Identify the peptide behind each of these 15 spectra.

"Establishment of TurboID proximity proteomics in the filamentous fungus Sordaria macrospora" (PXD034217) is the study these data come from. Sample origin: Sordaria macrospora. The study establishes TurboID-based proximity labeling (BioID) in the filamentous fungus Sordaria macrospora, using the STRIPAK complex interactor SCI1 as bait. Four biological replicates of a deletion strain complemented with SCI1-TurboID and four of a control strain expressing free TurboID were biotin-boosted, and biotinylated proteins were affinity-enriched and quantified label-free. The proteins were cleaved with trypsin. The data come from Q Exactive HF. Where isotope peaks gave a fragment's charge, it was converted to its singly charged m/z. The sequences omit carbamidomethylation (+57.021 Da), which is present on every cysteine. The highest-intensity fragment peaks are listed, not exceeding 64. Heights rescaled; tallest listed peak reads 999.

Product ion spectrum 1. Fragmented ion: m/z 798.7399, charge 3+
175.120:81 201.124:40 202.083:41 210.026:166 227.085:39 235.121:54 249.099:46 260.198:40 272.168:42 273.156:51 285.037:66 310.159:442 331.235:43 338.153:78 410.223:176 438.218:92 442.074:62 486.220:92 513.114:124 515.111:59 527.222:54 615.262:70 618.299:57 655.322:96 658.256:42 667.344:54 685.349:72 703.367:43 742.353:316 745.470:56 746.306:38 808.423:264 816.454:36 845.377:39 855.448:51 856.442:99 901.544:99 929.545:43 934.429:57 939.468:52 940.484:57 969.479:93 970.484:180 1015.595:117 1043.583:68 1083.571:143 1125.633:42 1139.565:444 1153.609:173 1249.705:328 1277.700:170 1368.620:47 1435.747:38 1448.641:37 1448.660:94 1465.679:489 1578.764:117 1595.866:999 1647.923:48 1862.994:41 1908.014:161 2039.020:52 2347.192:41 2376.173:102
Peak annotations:
260.20: y2 +IK
331.24: y3 +A
808.42: y8
939.47: y9 +M
1368.62: y14
1465.68: y15 +P
1578.76: y16 +L
202.08: b3 +SGG
703.37: b8
816.45: b9 +I
1448.64: y15-NH3
685.35: b8-H2O
Peptide call: SGGVTTSLILPGSGNNMGGEAYAIK
Estimated confidence: fairly confident
Mass error: +3.4 ppm
Stretches of unproven order: S1-G3, V4-L8, G12-N16, G18-Y22, I24-K25

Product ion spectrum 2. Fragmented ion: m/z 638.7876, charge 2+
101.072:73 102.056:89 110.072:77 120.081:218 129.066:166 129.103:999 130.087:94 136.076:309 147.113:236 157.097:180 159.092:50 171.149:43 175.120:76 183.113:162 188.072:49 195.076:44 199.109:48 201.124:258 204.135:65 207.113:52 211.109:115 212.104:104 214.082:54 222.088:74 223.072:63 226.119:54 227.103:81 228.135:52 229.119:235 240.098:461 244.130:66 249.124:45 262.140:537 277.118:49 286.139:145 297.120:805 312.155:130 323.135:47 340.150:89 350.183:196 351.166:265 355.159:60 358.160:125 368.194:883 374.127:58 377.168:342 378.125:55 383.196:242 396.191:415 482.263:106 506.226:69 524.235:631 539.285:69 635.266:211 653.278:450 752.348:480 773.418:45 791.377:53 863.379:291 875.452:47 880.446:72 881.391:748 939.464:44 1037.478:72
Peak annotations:
147.11: y1 +K
262.14: y2 +D
377.17: y3 +D
524.24: y4 +F
653.28: y5 +E
752.35: y6 +V
881.39: y7 +E
1037.48: y9 +GV
240.10: b2 +(-17.03)-QQ
297.12: b3 +G
396.19: b4 +V
129.10: y1-H2O
130.09: y1-NH3
244.13: y2-H2O
506.23: y4-H2O
635.27: y5-H2O
863.38: y7-H2O
222.09: b2-H2O
223.07: b2-NH3
212.10: a2
368.19: a4
157.10: GV internal
201.12: VE-CO internal
211.11: VE-H2O internal
229.12: VE internal
249.12: EF-CO internal
277.12: EF internal
286.14: GVE internal
340.15: EVE-H2O internal
358.16: EVE internal
101.07: imm. Q
102.06: imm. E
120.08: imm. F
Peptide call: (-17.03)-QQGVEVEFDDK
Estimated confidence: confident
Mass error: -1.0 ppm
Stretches of unproven order: Q1-Q2

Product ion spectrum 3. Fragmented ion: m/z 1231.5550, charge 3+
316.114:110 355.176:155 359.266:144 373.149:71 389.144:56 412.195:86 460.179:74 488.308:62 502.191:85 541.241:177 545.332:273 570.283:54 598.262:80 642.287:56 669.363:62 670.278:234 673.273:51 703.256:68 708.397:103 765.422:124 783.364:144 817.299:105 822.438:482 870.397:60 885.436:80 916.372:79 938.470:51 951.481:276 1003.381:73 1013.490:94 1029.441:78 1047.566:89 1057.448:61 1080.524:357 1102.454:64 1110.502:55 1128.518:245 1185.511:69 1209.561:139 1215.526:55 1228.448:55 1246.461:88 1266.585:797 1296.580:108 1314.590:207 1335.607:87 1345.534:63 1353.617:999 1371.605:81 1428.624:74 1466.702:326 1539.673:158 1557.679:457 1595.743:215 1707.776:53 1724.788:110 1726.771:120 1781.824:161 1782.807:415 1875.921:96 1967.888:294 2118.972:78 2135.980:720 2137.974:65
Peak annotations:
359.27: y3 +LVK
488.31: y4 +E
545.33: y5 +G
708.40: y6 +Y
765.42: y7 +G
822.44: y8 +G
951.48: y9 +E
1080.52: y10 +E
1209.56: y11 +E
1266.59: y12 +G
1353.62: y13 +S
1466.70: y14 +L
1595.74: y15 +E
1724.79: y16 +E
1781.82: y17 +G
1967.89: y18 +W
2135.98: y20 +PA
669.36: b8
885.44: b10 +SE
1013.49: b11 +Q
1128.52: b12 +D
1314.59: b13 +W
1371.61: b14 +G
1557.68: b16 +GE
1335.61: y13-H2O
2118.97: y20-NH3
1110.50: b12-H2O
1296.58: b13-H2O
1539.67: b16-H2O
1707.78: b18-H2O
316.11: GEE internal
355.18: PAW internal
373.15: WGE internal
412.20: PAWG internal
502.19: WGEE internal
541.24: PAWGE internal
Peptide call: VLVGGGGESEQDWGGEPAWGEELSGEEEGGYGELVK
Estimated confidence: confident
Mass error: -0.2 ppm
Stretches of unproven order: V1-E8, S9-E10, G15-E16, P17-A18, L34-K36

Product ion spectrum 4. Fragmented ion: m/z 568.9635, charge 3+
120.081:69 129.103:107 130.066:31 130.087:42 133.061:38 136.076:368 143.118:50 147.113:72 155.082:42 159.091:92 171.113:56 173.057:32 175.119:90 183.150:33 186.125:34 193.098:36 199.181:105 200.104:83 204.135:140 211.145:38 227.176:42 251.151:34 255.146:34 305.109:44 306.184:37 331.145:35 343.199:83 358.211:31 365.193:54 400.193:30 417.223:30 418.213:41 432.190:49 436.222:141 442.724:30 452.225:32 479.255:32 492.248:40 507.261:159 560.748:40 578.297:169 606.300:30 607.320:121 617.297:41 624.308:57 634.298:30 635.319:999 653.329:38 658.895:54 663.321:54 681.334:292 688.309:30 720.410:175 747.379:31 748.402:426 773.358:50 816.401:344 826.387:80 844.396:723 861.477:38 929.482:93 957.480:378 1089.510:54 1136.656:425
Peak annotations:
147.11: y1 +K
204.14: y2 +G
436.22: y4 +MT
507.26: y5 +A
578.30: y6 +A
635.32: y7 +G
748.40: y8 +L
861.48: y9 +L
365.19: b4
452.23: b5 +S
624.31: b7 +TA
681.33: b8 +G
844.40: b9 +Y
957.48: b10 +L
130.09: y1-NH3
186.13: y2-H2O
418.21: y4-H2O
606.30: b7-H2O
663.32: b8-H2O
826.39: b9-H2O
129.10: a2
816.40: a9
929.48: a10
143.12: VA-CO internal
171.11: VA internal
199.18: LL-CO internal
200.10: GAA internal
227.18: LL internal
331.15: GAAM internal
136.08: imm. Y
Peptide call: GVAHSTAGYLLGAAMTGK
Estimated confidence: confident
Mass error: +1.3 ppm
Stretches of unproven order: G1-H4, T6-A7, M15-T16

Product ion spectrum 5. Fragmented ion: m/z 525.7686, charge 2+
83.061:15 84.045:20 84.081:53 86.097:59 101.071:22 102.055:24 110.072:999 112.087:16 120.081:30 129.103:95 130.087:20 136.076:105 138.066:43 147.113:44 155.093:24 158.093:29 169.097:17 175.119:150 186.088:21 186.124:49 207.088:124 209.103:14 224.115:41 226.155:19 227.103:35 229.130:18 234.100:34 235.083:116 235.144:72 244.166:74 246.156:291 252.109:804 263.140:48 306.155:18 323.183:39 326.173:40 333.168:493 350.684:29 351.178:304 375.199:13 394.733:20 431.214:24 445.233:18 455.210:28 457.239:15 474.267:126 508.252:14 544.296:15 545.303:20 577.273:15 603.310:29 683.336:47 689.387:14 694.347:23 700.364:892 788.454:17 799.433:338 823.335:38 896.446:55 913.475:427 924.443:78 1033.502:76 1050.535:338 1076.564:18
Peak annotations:
175.12: y1 +R
246.16: y2 +A
375.20: y3 +E
474.27: y4 +V
603.31: y5 +E
700.36: y6 +P
350.68: y6^2
799.43: y7 +V
913.48: y8 +N
457.24: y8^2
252.11: b2 +HN
351.18: b3 +V
577.27: b5 +PE
158.09: y1-NH3
229.13: y2-NH3
683.34: y6-NH3
896.45: y8-NH3
234.10: b2-H2O
235.08: b2-NH3
333.17: b3-H2O
224.12: a2
323.18: a3
1050.54: p
227.10: PE internal
326.17: VPE internal
455.21: PEVE internal
84.05: imm. E-H2O
102.06: imm. E
110.07: imm. H
112.09: imm. R-NH3
Peptide call: HNVPEVEAR
Estimated confidence: confident
Mass error: -2.6 ppm
Stretches of unproven order: none

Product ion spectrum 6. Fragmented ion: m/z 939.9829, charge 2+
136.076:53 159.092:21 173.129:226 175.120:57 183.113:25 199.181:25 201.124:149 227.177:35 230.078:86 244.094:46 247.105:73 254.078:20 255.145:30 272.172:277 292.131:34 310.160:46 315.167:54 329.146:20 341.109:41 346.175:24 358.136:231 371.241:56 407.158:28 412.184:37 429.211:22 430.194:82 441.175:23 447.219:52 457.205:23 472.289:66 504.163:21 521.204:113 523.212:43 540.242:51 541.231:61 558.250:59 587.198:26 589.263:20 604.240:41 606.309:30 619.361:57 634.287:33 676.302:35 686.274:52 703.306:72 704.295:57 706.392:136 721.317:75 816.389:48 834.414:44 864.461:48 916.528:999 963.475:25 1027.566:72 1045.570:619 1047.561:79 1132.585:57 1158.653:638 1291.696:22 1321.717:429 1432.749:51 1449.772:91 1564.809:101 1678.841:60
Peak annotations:
175.12: y1 +R
272.17: y2 +P
371.24: y3 +V
472.29: y4 +T
619.36: y5 +F
706.39: y6 +S
916.53: y8 +PI
1045.57: y9 +E
1158.65: y10 +I
1321.72: y11 +Y
1449.77: y12 +Q
1564.81: y13 +D
1678.84: y14 +N
201.12: b2 +TV
315.17: b3 +N
430.19: b4 +D
558.25: b5 +Q
721.32: b6 +Y
255.15: y2-NH3
1027.57: y9-H2O
1432.75: y12-NH3
183.11: b2-H2O
412.18: b4-H2O
540.24: b5-H2O
541.23: b5-NH3
703.31: b6-H2O
704.30: b6-NH3
816.39: b7-H2O
173.13: a2
230.08: ND internal
244.09: DQ internal
292.13: QY internal
329.15: VND internal
358.14: NDQ internal
407.16: DQY internal
457.21: VNDQ internal
521.20: NDQY internal
136.08: imm. Y
Peptide call: TVNDQYIEPISFTVPR
Estimated confidence: confident
Mass error: -0.6 ppm
Stretches of unproven order: T1-V2, P9-I10

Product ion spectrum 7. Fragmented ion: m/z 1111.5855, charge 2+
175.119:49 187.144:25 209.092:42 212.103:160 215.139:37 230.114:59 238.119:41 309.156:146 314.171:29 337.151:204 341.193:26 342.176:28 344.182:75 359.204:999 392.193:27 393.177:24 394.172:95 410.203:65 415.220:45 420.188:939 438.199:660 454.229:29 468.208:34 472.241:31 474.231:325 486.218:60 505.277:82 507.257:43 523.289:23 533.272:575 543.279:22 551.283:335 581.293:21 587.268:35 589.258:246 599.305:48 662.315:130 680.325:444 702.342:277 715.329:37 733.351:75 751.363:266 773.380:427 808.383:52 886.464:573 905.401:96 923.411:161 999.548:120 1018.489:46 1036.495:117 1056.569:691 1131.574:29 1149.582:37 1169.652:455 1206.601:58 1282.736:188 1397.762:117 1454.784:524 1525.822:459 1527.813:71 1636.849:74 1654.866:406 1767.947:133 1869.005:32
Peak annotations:
175.12: y1 +R
359.20: y3 +PS
474.23: y4 +D
589.26: y5 +D
702.34: y6 +L
773.38: y7 +A
886.46: y8 +L
999.55: y9 +I
1056.57: y10 +G
1169.65: y11 +L
1282.74: y12 +I
1397.76: y13 +D
1454.78: y14 +G
1525.82: y15 +A
1654.87: y16 +E
1767.95: y17 +L
1869.01: y18 +T
341.19: y3-H2O
342.18: y3-NH3
1636.85: y16-H2O
209.09: b2-NH3
337.15: b4-NH3
438.20: b5-NH3
551.28: b6-NH3
680.33: b7-NH3
751.36: b8-NH3
808.38: b9-NH3
923.41: b10-NH3
1036.50: b11-NH3
1149.58: b12-NH3
1206.60: b13-NH3
187.14: TL-CO internal
212.10: GAT-H2O internal
215.14: TL internal
230.11: GAT internal
314.17: LEA internal
344.18: TLE internal
415.22: ATLE internal
Peptide call: QPGATLEAGDILGILALDDPSR
Estimated confidence: confident
Mass error: -1.2 ppm
Stretches of unproven order: Q1-A4, P20-S21

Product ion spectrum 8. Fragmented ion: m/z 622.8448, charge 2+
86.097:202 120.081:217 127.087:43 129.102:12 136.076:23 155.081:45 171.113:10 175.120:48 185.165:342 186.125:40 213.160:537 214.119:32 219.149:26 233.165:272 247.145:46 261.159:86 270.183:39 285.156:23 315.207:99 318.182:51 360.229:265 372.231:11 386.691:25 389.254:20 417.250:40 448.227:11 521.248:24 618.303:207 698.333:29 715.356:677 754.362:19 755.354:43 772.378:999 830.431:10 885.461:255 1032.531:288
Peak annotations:
175.12: y1 +R
521.25: y5
618.30: y6 +P
715.36: y7 +P
772.38: y8 +G
386.69: y8^2
885.46: y9 +I
1032.53: y10 +F
213.16: b2 +IV
360.23: b3 +F
698.33: y7-NH3
754.36: y8-H2O
755.35: y8-NH3
185.17: a2
127.09: GP-CO internal
155.08: GP internal
171.11: IG internal
219.15: VF-CO internal
233.17: FI-CO internal
247.15: VF internal
261.16: FI internal
318.18: FIG internal
417.25: VFIG internal
86.10: imm. L/I
120.08: imm. F
Peptide call: IVFIGPPGSAMR
Estimated confidence: confident
Mass error: +0.3 ppm
Stretches of unproven order: I1-V2, G8-M11

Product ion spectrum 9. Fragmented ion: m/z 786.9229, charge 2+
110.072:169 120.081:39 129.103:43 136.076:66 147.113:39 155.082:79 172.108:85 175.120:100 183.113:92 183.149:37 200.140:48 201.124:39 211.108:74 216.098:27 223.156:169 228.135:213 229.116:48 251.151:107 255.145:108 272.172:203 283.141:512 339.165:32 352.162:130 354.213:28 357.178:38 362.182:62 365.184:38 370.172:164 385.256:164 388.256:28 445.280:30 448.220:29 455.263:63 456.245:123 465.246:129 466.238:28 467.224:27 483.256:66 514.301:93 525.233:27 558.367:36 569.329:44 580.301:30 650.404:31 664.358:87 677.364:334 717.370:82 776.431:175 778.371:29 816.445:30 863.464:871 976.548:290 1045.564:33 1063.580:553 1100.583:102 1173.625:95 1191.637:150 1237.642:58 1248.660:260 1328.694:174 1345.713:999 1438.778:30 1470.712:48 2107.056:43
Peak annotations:
175.12: y1 +R
272.17: y2 +P
385.26: y3 +L
514.30: y4 +E
677.36: y5 +Y
776.43: y6 +V
863.46: y7 +S
976.55: y8 +I
1063.58: y9 +S
1191.64: y10 +Q
1248.66: y11 +G
1345.71: y12 +P
228.14: b2 +LN
255.15: y2-NH3
1045.56: y9-H2O
1173.63: y10-H2O
1328.69: y12-NH3
664.36: y12-H2O^2
211.11: b2-NH3
365.18: b4-NH3
200.14: a2
155.08: PG internal
183.11: SI-H2O internal
201.12: SI internal
216.10: QS internal
283.14: PGQ internal
370.17: PGQS internal
483.26: PGQSI internal
136.08: imm. Y
Peptide call: LNPGQSISVYELPR
Estimated confidence: confident
Mass error: +0.3 ppm
Stretches of unproven order: L1-N2

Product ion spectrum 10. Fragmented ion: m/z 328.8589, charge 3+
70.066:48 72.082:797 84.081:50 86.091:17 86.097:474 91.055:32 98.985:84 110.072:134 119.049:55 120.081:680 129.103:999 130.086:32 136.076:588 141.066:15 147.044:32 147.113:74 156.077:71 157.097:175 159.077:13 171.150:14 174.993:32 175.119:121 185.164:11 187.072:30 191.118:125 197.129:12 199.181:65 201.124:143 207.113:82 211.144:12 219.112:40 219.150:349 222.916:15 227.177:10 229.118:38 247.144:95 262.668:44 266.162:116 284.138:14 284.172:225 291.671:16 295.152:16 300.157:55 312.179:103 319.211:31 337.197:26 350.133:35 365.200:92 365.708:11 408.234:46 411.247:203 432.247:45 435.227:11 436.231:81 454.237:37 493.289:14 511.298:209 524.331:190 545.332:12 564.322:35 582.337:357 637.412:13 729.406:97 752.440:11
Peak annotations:
147.11: y1 +K
284.17: y2 +H
511.30: y5 +GGI
582.34: y6 +A
291.67: y6^2
729.41: y7 +F
365.20: y7^2
157.10: b2 +GV
130.09: y1-NH3
266.16: y2-H2O
129.10: a2
191.12: FA-CO internal
219.11: FA internal
219.15: VF-CO internal
247.14: VF internal
72.08: imm. V
84.08: imm. K-NH3
86.10: imm. L/I
110.07: imm. H
120.08: imm. F
Peptide call: GVVFAGGIHK
Estimated confidence: confident
Mass error: -0.4 ppm
Stretches of unproven order: G1-V2, G6-I8

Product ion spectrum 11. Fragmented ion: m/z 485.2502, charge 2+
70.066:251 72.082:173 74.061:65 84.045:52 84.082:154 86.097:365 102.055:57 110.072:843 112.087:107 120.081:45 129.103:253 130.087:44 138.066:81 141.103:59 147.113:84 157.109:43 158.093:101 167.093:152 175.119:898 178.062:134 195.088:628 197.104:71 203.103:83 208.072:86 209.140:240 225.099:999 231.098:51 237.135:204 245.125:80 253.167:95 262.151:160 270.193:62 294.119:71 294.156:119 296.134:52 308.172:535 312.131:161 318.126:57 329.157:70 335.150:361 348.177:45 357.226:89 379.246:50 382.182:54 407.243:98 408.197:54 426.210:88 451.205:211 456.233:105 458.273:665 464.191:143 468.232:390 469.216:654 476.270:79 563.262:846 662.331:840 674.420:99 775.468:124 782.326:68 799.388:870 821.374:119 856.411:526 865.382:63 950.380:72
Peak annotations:
175.12: y1 +R
335.15: y2 +C
464.19: y3 +E
563.26: y4 +V
662.33: y5 +V
799.39: y6 +H
856.41: y7 +G
308.17: b3 +IGH
407.24: b4 +V
157.11: y1-H2O
158.09: y1-NH3
318.13: y2-NH3
379.25: a4
167.09: GH-CO internal
195.09: GH internal
209.14: HV-CO internal
237.14: HV internal
294.16: GHV internal
72.08: imm. V
84.05: imm. E-H2O
86.10: imm. L/I
102.06: imm. E
110.07: imm. H
112.09: imm. R-NH3
Peptide call: IGHVVECR
Estimated confidence: confident
Mass error: -0.3 ppm
Stretches of unproven order: none

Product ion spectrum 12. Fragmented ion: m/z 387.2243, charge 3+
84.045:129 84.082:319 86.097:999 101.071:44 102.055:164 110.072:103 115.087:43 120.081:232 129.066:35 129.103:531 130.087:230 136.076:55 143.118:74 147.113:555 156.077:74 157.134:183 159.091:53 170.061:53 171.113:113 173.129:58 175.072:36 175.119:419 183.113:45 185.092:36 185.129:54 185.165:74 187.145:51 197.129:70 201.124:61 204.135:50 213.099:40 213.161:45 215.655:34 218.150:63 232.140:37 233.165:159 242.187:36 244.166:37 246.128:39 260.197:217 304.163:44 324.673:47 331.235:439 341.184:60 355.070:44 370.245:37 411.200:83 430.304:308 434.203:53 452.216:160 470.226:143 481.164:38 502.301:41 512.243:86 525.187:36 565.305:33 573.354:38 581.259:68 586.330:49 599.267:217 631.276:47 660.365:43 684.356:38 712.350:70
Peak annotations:
147.11: y1 +K
260.20: y2 +L
331.24: y3 +A
430.30: y4 +V
215.66: y4^2
129.10: y1-H2O
130.09: y1-NH3
242.19: y2-H2O
341.18: b3-H2O
470.23: b4-H2O
599.27: b5-H2O
712.35: b6-H2O
102.06: a1
143.12: VA-CO internal
157.13: AL-CO internal
171.11: VA internal
185.13: AL internal
185.17: LV-CO internal
213.16: LV internal
84.05: imm. E-H2O
84.08: imm. K-NH3
86.10: imm. L/I
Peptide call: ETKEELVALK
Estimated confidence: fairly confident
Mass error: +1.3 ppm
Stretches of unproven order: E1-L6

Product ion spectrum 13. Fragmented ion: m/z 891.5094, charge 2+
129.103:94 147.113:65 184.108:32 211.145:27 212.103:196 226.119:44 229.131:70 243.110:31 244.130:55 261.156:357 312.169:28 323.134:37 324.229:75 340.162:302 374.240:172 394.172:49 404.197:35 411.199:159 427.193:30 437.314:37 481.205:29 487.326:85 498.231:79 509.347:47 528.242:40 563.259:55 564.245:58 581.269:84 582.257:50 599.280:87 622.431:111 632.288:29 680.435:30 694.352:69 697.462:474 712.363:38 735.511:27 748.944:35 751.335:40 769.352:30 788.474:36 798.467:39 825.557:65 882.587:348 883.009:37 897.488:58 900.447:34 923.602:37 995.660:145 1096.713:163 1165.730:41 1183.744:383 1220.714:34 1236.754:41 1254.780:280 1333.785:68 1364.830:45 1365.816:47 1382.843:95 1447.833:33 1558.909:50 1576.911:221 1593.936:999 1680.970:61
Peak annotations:
147.11: y1 +K
261.16: y2 +N
374.24: y3 +I
487.33: y4 +L
697.46: y6 +PL
825.56: y7 +K
882.59: y8 +G
995.66: y9 +I
1096.71: y10 +T
1183.74: y11 +S
1254.78: y12 +A
1382.84: y13 +Q
748.94: y14^2 +N
1593.94: y15 +P
1680.97: y16 +S
528.24: b5
599.28: b6 +A
900.45: b9 +STI
129.10: y1-H2O
244.13: y2-NH3
680.44: y6-NH3
1165.73: y11-H2O
1364.83: y13-H2O
1365.82: y13-NH3
1576.91: y15-NH3
788.47: y15-H2O^2
581.27: b6-H2O
582.26: b6-NH3
769.35: b8-H2O
184.11: PN-CO internal
211.15: PL internal
212.10: PN internal
243.11: NQ internal
324.23: PLL internal
340.16: PNQ internal
411.20: PNQA internal
427.19: SPNQ internal
437.31: PLLI internal
498.23: PNQAS internal
Peptide call: TSPNQASTIGKPLLINK
Estimated confidence: confident
Mass error: -0.3 ppm
Stretches of unproven order: P12-L13

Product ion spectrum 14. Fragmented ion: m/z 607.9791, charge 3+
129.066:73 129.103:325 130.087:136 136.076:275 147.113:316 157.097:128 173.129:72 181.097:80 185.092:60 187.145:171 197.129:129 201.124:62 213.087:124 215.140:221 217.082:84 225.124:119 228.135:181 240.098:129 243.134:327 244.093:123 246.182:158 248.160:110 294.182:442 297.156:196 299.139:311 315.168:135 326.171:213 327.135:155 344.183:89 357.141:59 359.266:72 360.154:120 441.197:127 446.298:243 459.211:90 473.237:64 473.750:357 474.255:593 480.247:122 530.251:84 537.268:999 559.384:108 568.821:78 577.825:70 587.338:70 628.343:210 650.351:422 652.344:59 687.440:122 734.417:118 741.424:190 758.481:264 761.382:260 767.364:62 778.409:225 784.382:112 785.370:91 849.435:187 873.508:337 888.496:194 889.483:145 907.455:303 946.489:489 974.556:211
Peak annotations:
147.11: y1 +K
294.18: y2 +F
480.25: y4 +GE
537.27: y5 +G
650.35: y6 +I
778.41: y7 +Q
907.46: y8 +E
228.14: b2 +IN
315.17: b3 +S
129.10: y1-H2O
130.09: y1-NH3
761.38: y7-NH3
297.16: b3-H2O
784.38: b8-H2O
785.37: b8-NH3
244.09: GGE internal
326.17: ETL-H2O internal
344.18: ETL internal
Peptide call: INSIGSETLEQIGGEFK
Estimated confidence: confident
Mass error: -0.1 ppm
Stretches of unproven order: I1-N2, I4-L9, G14-E15

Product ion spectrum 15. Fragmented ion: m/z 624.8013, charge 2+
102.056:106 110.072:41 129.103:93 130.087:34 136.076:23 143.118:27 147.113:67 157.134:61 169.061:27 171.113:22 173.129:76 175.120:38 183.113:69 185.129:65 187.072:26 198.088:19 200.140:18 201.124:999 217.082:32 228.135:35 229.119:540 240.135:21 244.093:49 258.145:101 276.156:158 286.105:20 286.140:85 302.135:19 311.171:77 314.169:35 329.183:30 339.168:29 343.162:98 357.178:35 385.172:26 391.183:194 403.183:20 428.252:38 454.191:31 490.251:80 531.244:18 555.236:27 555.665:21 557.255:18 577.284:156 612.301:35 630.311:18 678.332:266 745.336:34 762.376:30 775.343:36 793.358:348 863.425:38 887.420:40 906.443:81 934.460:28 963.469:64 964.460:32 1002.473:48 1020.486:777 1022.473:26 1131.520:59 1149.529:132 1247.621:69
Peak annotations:
147.11: y1 +K
276.16: y2 +E
391.18: y3 +D
490.25: y4 +V
577.28: y5 +S
678.33: y6 +T
793.36: y7 +D
906.44: y8 +L
963.47: y9 +G
1020.49: y10 +G
1149.53: y11 +E
229.12: b2 +VE
286.14: b3 +G
343.16: b4 +G
129.10: y1-H2O
130.09: y1-NH3
775.34: y7-H2O
1002.47: y10-H2O
1131.52: y11-H2O
201.12: a2
258.15: a3
143.12: GL-CO internal
169.06: EG-H2O internal
171.11: GL internal
187.07: EG internal
217.08: DT internal
228.14: GGL internal
244.09: EGG internal
302.14: SVD internal
357.18: EGGL internal
403.18: DTSV internal
102.06: imm. E
Peptide call: VEGGLDTSVDEK
Estimated confidence: confident
Mass error: -0.1 ppm
Stretches of unproven order: none